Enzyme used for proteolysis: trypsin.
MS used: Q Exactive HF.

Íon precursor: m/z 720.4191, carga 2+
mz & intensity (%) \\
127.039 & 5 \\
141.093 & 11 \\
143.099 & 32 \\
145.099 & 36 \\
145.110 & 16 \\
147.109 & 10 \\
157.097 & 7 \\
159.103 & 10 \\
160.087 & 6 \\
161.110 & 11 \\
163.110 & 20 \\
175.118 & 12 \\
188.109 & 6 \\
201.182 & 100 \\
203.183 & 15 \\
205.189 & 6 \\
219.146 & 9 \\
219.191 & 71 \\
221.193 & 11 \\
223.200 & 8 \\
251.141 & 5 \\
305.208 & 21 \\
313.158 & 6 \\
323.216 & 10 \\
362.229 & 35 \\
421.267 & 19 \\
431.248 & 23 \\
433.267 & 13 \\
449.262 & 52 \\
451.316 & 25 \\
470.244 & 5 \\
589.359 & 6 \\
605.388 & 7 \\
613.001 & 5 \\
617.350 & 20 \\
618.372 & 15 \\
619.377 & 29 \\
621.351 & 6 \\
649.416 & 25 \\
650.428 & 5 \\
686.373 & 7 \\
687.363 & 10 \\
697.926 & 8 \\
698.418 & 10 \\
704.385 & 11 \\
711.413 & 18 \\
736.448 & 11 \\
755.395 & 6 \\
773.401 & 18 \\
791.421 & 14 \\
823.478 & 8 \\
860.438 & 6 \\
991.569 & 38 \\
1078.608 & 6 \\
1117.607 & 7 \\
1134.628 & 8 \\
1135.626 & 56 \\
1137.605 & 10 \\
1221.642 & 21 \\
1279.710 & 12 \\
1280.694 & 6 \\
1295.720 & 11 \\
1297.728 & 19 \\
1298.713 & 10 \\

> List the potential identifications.
(+304.21)-GSPASSPTK(+304.21) - 99%

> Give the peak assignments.
ion	m/z
b(1)	362.23
a(2)	421.27
b(2)-18	431.25
b(2)	449.26
y(1)	451.32
a(4)	589.36
b(4)	617.35
y(3)	649.42
b(5)-18	686.37
b(5)	704.39
p-18(2+)	711.41
y(4)	736.45
b(6)-18	773.40
b(6)	791.42
y(5)	823.48
y(7)	991.57
y(8)	1078.61

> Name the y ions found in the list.
y1, y3, y4, y5, y7 and y8.